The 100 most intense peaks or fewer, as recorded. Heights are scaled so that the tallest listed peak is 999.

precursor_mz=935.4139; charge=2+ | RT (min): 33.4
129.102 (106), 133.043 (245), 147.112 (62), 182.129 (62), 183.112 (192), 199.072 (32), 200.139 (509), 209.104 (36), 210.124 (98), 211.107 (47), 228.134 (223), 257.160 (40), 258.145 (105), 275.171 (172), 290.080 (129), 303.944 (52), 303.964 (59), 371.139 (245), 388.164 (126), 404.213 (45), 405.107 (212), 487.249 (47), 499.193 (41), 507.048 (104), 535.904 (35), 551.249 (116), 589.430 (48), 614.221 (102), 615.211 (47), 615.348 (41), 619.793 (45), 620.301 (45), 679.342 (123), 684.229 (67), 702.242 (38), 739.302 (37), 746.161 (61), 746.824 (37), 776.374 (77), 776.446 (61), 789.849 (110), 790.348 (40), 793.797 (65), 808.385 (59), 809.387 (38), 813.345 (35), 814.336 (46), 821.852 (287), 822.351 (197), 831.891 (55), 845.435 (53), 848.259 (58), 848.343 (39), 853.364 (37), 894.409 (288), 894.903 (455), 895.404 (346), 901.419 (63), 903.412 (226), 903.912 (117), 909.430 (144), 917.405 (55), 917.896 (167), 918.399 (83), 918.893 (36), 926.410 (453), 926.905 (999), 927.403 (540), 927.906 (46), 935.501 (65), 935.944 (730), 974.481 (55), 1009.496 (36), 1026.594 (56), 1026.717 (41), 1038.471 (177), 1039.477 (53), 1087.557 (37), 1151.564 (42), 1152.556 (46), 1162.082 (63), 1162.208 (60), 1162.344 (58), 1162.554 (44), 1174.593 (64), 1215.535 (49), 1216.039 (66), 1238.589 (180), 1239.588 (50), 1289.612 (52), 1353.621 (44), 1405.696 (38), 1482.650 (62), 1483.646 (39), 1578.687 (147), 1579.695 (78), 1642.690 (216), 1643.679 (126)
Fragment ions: 129.102 y1-H2O; 133.043 immonium C(cam); 147.112 y1; 200.139 a2; 210.124 b2-H2O; 211.107 b2-NH3; 228.134 b2; 257.160 y2-H2O; 258.145 y2-NH3; 275.171 y2; 290.080 int. C[+57.0215]E; 371.139 b3-NH3; 388.164 b3; 404.213 y3; 405.107 int. C[+57.0215]ED; 487.249 y4-CH4SO; 499.193 b4-H2O; 551.249 y4; 614.221 b5-H2O; 615.211 b5-NH3; 615.348 y5-CH4SO; 619.793 y10++; 679.342 y5; 702.242 b6-NH3; 789.849 y13-CH4SO++; 790.348 y13-CH4SO++ isotope; 808.385 y6; 809.387 y6 isotope; 814.336 b7-H2O; 821.852 y13++; 822.351 y13++ isotope; 845.435 y7-CH4SO; 903.412 p-CH4SO++; 903.912 p-CH4SO++ isotope; 909.430 y7; 926.410 p-H2O++; 926.905 p-NH3++; 927.403 p-NH3++ isotope; 927.906 p-NH3++ 2nd isotope; 974.481 y8-CH4SO; 1038.471 y8; 1039.477 y8 isotope; 1087.557 y9-CH4SO; 1151.564 y9; 1174.593 y10-CH4SO; 1238.589 y10; 1239.588 y10 isotope; 1289.612 y11-CH4SO; 1353.621 y11; 1482.650 y12; 1483.646 y12 isotope; 1578.687 y13-CH4SO; 1579.695 y13-CH4SO isotope; 1642.690 y13; 1643.679 y13 isotope
Hits:
1. QVC[+57.0215]EDSLETEKM[+15.9949]EQK [0.99]
PTMs: carbamidomethylation on C3 and oxidation on M12
Elemental formula: C74H124N20O32S2
Backbone bonds with an ion: 13 of 14
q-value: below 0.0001
Precursor neutral mass: 1868.813 Da
Order not fixed by the main ion series: Q1-V2

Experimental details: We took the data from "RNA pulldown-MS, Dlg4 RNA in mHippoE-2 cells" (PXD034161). Source organism: Mus musculus. The sample: strain: mHippoE-2; material: hippocampal cell line lysate; extract: RNA pulldown, streptavidin-agarose, biotin elution. enzyme=trypsin. What were the spectra measured on? Q Exactive HF.